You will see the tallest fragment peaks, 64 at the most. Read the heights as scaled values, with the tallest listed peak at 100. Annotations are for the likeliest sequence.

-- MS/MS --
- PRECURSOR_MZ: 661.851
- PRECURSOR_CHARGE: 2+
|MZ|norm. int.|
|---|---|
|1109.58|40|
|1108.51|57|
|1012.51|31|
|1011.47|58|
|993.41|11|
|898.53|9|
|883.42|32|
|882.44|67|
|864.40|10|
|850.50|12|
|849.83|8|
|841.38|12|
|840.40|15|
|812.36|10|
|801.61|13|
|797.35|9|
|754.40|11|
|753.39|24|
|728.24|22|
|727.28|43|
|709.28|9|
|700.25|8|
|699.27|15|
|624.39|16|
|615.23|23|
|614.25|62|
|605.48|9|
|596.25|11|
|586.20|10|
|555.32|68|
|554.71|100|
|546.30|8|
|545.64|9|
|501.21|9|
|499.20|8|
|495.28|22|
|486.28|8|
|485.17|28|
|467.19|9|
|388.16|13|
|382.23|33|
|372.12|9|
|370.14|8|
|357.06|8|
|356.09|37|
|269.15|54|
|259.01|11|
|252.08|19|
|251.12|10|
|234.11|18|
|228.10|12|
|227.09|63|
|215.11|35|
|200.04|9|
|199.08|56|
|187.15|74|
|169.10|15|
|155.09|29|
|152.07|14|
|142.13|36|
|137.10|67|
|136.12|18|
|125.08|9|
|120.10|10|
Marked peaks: 137.10 -> y1-H2O, 155.09 -> y1, 187.15 -> a2, 215.11 -> b2, 251.12 -> y2-H2O, 252.08 -> y2-NH3, 269.15 -> y2, 382.23 -> y3, 495.28 -> y4, 554.71 -> y9^2+, 605.48 -> y10^2+, 624.39 -> y5, 699.27 -> b6, 700.25 -> b6 13C, 753.39 -> y6, 754.40 -> y6 13C, 864.40 -> y7-H2O, 882.44 -> y7, 883.42 -> y7 13C, 1011.47 -> y8, 1012.51 -> y8 13C, 1108.51 -> y9, 1109.58 -> y9 13C
Interpretation: LTPEEEEILNK(+8) - almost certain
Mods: a heavy SILAC label on K11 | Elemental formula: C51[13C]6H95N11[15N]2O22 | Theoretical neutral mass: 1321.6857 Da | Matched intensity: 52% | Bond coverage: 10 of 10 | Taxon: Homo sapiens | Neutral mass: 1321.687 Da

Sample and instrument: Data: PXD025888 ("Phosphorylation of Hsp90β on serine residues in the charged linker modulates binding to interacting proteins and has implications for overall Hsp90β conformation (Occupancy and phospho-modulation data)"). Sample from Homo sapiens. The instrument was Orbitrap Fusion. Fragments were measured at unit resolution, so match them within 0.5 m/z.